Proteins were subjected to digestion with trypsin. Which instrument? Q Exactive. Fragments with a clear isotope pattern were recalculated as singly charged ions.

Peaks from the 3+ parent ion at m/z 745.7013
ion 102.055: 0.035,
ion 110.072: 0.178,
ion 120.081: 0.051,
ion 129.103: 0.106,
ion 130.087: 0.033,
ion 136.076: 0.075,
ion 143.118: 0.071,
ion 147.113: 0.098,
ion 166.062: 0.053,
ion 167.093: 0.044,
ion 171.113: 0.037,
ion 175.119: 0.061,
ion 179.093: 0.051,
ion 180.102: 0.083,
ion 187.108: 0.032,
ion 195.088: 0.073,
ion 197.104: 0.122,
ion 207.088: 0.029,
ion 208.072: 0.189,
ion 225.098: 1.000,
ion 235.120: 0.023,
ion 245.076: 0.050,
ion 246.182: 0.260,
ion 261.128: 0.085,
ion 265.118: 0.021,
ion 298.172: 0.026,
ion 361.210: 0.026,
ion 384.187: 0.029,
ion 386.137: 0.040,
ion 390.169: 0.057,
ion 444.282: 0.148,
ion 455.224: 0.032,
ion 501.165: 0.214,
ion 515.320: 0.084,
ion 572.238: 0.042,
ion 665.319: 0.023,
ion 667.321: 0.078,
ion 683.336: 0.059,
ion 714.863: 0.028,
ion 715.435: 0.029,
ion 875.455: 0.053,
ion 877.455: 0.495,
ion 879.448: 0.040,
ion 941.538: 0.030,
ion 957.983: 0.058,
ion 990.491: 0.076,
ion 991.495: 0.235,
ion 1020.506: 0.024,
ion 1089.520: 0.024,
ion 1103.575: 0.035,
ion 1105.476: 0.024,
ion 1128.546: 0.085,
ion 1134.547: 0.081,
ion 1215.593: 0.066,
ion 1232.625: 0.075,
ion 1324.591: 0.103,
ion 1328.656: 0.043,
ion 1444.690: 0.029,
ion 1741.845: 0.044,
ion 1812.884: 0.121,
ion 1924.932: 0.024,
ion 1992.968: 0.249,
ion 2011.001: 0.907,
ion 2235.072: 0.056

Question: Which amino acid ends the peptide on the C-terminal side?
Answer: Residue: arginine (R).

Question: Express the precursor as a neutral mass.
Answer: By the relation M = (m/z − 1.00728) × 3, M is 2234.082 Da.

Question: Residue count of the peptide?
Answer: 21 amino acid residues.

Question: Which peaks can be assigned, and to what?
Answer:
| m/z | ion |
|---|---|
| 175.119 | y1+ +R |
| 667.321 | y6+ |
| 877.455 | y8+ +PI |
| 991.495 | y9+ +N |
| 1128.546 | y10+ +H |
| 1215.593 | y11+ +S |
| 1328.656 | y12+ +L |
| 1741.845 | y16+ |
| 1812.884 | y17+ +A |
| 2011.001 | y19+ +PT |
| 225.098 | b2+ +SH |
| 1020.506 | b10+ |
| 1992.968 | y19-H2O+ |
| 207.088 | b2-H2O+ |
| 1089.520 | b11-H2O+ |
| 197.104 | a2+ |
| 235.120 | internal-HP |
| 384.187 | internal-PTAN |
| 455.224 | internal-PTANA |
| 110.072 | imm(H) |
| 136.076 | imm(Y) |

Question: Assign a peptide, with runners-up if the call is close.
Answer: SHPTANALDLSHNPISNYAGR
ID confidence: high, 99%

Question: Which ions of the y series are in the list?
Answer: y1, y6, y8, y9, y10, y11, y12, y16, y17 and y19.

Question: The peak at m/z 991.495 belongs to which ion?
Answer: That peak, m/z 991.495, is y9+: the last 9 residues (NPISNYAGR), charge 1+.

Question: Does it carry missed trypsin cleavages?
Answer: None.